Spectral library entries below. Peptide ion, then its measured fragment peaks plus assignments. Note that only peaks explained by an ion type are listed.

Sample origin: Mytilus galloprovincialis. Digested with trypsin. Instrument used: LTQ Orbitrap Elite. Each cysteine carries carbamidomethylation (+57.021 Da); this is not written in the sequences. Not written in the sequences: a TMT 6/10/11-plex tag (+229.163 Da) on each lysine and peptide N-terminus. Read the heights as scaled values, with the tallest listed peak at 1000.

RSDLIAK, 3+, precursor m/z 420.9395
230.17:375 (whole tag)
376.28:354 (y1)
447.31:1000 (y2)
456.28:35 (b2-NH3)
560.40:261 (y3)
571.30:775 (b3-NH3)
588.33:582 (b3)
673.48:232 (y4)
684.39:331 (b4-NH3)
701.41:216 (b4)
786.50:179 (a5)
797.47:58 (b5-NH3)
814.50:84 (b5)
857.54:58 (a6)
885.53:75 (b6)
Estimated probability: 98%

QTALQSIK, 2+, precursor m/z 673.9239
230.17:1000 (whole tag)
330.23:218 (a1)
358.23:306 (b1)
376.28:334 (y1)
459.28:263 (b2)
502.32:105 (a3)
530.31:436 (b3)
576.39:309 (y3)
643.40:311 (b4)
704.45:224 (y4)
771.46:290 (b5)
817.53:174 (y5)
830.49:93 (a6)
840.48:88 (b6-H2O)
858.49:122 (b6)
888.57:105 (y6)
971.58:83 (b7)
989.61:256 (y7)
Estimated probability: 99%

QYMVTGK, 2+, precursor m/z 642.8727
136.08:232 (imm Y)
230.17:1000 (whole tag)
330.23:206 (a1)
358.23:224 (b1)
376.28:120 (y1)
433.30:127 (y2)
521.29:233 (b2)
534.35:334 (y3)
624.34:104 (a3)
633.41:122 (y4)
652.33:317 (b3)
751.40:174 (b4)
764.45:194 (y5)
927.51:164 (y6)
Estimated probability: 99%

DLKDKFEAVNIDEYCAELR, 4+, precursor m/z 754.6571
136.08:346 (imm Y)
175.12:226 (y1)
230.17:232 (whole tag)
245.08:92 (internal-DE)
288.20:320 (y2)
488.28:235 (y4)
648.32:393 (y5)
811.38:355 (y6)
922.41:90 (y7-H2O)
930.56:145 (b4)
940.42:689 (y7)
1055.44:1000 (y8)
1168.52:447 (y9)
1282.57:361 (y10)
1381.63:105 (y11)
Estimated probability: 99%